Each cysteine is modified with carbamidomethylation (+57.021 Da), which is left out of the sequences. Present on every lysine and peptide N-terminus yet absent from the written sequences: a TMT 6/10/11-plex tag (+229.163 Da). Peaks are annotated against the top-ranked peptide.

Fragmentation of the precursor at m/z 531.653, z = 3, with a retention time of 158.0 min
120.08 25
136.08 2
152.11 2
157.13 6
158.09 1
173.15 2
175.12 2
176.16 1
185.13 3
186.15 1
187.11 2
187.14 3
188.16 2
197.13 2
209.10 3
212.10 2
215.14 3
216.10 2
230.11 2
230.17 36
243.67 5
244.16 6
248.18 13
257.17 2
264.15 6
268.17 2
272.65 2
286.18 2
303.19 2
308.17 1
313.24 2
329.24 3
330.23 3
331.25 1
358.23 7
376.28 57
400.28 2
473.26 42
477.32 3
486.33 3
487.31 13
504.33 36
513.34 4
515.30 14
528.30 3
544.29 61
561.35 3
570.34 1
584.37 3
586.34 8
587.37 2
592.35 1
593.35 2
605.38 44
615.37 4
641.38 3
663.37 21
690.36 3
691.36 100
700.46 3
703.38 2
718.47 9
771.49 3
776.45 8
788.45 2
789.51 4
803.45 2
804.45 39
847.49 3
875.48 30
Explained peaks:
376.28,y1
504.33,y2
605.38,y3
303.19,y3²⁺
718.47,y4
789.51,y5
358.23,b1
473.26,b2
544.29,b3
691.36,b4
804.45,b5
875.48,b6
486.33,y2-H2O
487.31,y2-NH3
244.16,y2-NH3²⁺
587.37,y3-H2O
700.46,y4-H2O
771.49,y5-H2O
330.23,a1
663.37,a4
776.45,a5
847.49,a6
157.13,internal LA-CO
185.13,internal LA
187.14,internal LT-CO
197.13,internal LT-H2O
212.10,internal TQ-H2O
215.14,internal LT
230.11,internal TQ
268.17,internal ALT-H2O
286.18,internal ALT
120.08,imm(F)
230.17,intact tag
Best hit: QDAFLALTQK (99%)
Mods: only the fixed ones | Calculated monoisotopic mass: 1591.9339 Da | Cleavages seen: 9 of 9 | From protein: Leucine--tRNA ligase, mitochondrial (LARS2, Q15031) | Taxon: Homo sapiens | Precursor neutral mass: 1591.937 Da

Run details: Sample origin: Homo sapiens. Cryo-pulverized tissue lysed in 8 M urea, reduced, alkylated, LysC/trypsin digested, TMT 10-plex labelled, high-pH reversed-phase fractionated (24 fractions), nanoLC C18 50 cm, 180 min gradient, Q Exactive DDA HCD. Conditions of this sample: material: lung tissue; clinical group: never-smoker lung adenocarcinoma without EGFR or ALK alteration; extract: tryptic peptides, high-pH reversed-phase fraction, global proteome; fraction: 17. Protease used: trypsin. Measured on Q Exactive (HCD).